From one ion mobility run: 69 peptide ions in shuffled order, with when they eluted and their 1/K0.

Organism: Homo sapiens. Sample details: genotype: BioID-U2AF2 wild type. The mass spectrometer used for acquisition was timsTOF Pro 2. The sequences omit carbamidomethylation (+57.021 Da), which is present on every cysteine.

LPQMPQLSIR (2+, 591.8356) RT 71.4 min; 1/K0 = 0.940
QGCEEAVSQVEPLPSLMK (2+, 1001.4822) RT 73.5 min; 1/K0 = 1.197
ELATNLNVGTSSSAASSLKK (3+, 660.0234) RT 52.6 min; 1/K0 = 1.004
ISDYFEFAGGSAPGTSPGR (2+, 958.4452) RT 70.3 min; 1/K0 = 1.156
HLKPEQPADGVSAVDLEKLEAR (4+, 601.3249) RT 57.9 min; 1/K0 = 0.972
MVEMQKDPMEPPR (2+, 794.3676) RT 45.5 min; 1/K0 = 1.076
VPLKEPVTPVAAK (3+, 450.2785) RT 44.2 min; 1/K0 = 0.865
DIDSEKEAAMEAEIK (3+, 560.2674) RT 54.3 min; 1/K0 = 0.874
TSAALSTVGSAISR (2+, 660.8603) RT 55.1 min; 1/K0 = 0.998
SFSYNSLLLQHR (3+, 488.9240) RT 62.7 min; 1/K0 = 0.820
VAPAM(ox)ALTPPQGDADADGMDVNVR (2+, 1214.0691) RT 66.7 min; 1/K0 = 1.291
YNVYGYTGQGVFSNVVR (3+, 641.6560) RT 75.9 min; 1/K0 = 0.930
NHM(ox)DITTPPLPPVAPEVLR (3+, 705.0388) RT 77.4 min; 1/K0 = 0.898
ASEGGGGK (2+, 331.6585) RT 6.6 min; 1/K0 = 0.686
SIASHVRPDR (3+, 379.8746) RT 24.9 min; 1/K0 = 0.753
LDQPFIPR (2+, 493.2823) RT 56.9 min; 1/K0 = 0.865
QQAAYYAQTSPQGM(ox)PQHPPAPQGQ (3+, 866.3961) RT 44.7 min; 1/K0 = 1.010
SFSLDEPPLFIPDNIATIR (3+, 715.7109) RT 101.0 min; 1/K0 = 0.915
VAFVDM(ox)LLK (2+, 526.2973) RT 76.4 min; 1/K0 = 0.881
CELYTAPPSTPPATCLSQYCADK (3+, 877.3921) RT 69.1 min; 1/K0 = 1.013
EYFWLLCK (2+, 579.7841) RT 82.8 min; 1/K0 = 0.913
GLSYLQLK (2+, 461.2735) RT 59.5 min; 1/K0 = 0.851
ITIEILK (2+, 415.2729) RT 64.7 min; 1/K0 = 0.819
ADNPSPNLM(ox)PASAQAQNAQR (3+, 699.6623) RT 41.1 min; 1/K0 = 0.972
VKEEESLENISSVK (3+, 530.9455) RT 45.7 min; 1/K0 = 0.845
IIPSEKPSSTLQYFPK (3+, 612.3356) RT 60.5 min; 1/K0 = 0.918
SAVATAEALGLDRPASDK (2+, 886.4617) RT 55.1 min; 1/K0 = 1.167
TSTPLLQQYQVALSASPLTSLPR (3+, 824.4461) RT 96.4 min; 1/K0 = 1.078
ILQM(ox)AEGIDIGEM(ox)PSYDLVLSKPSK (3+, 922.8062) RT 77.5 min; 1/K0 = 1.143
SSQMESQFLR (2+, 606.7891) RT 50.0 min; 1/K0 = 0.935
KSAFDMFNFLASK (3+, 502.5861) RT 86.5 min; 1/K0 = 0.784
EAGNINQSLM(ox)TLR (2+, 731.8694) RT 54.8 min; 1/K0 = 1.033
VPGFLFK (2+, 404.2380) RT 65.7 min; 1/K0 = 0.777
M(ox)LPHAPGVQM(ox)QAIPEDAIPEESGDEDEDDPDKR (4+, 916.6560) RT 61.3 min; 1/K0 = 1.059
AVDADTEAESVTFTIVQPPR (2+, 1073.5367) RT 79.4 min; 1/K0 = 1.255
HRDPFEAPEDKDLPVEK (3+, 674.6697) RT 46.4 min; 1/K0 = 0.928
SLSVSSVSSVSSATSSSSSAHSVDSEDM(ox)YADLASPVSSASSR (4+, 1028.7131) RT 69.7 min; 1/K0 = 1.179
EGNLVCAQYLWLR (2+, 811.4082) RT 82.6 min; 1/K0 = 1.083
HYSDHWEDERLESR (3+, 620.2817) RT 33.8 min; 1/K0 = 0.917
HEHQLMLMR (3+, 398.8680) RT 33.5 min; 1/K0 = 0.794
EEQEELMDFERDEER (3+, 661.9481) RT 58.4 min; 1/K0 = 0.945
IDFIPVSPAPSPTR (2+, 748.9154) RT 72.7 min; 1/K0 = 1.045
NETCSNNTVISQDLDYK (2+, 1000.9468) RT 56.6 min; 1/K0 = 1.167
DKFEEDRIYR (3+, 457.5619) RT 34.9 min; 1/K0 = 0.795
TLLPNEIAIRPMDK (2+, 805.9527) RT 68.0 min; 1/K0 = 1.097
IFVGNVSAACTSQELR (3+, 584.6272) RT 61.2 min; 1/K0 = 0.886
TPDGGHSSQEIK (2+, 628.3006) RT 44.6 min; 1/K0 = 0.943
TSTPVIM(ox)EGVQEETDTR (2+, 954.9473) RT 51.0 min; 1/K0 = 1.156
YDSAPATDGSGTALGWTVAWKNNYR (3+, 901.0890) RT 75.0 min; 1/K0 = 1.012
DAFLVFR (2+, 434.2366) RT 74.1 min; 1/K0 = 0.803
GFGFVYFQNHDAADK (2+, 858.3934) RT 65.7 min; 1/K0 = 1.138
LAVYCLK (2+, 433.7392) RT 51.6 min; 1/K0 = 0.806
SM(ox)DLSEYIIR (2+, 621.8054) RT 66.1 min; 1/K0 = 0.968
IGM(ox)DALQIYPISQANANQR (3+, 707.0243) RT 71.2 min; 1/K0 = 0.983
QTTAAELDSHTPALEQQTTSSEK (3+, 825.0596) RT 47.8 min; 1/K0 = 0.979
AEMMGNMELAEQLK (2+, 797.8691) RT 69.5 min; 1/K0 = 1.073
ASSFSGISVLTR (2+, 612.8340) RT 65.2 min; 1/K0 = 0.950
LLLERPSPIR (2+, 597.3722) RT 51.3 min; 1/K0 = 0.967
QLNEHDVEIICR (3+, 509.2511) RT 50.4 min; 1/K0 = 0.832
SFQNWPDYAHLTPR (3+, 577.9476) RT 67.3 min; 1/K0 = 0.912
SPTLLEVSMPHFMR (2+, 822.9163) RT 67.3 min; 1/K0 = 1.083
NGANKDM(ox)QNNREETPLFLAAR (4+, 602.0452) RT 49.6 min; 1/K0 = 0.893
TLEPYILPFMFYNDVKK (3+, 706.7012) RT 97.9 min; 1/K0 = 0.999
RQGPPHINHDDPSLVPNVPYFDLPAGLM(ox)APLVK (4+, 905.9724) RT 89.0 min; 1/K0 = 0.929
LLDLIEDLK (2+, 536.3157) RT 84.3 min; 1/K0 = 0.908
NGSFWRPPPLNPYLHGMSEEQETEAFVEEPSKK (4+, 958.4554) RT 78.1 min; 1/K0 = 1.096
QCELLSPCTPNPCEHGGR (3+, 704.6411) RT 49.0 min; 1/K0 = 0.923
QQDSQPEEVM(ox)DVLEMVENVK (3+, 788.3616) RT 94.9 min; 1/K0 = 1.042
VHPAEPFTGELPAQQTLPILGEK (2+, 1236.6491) RT 81.5 min; 1/K0 = 1.321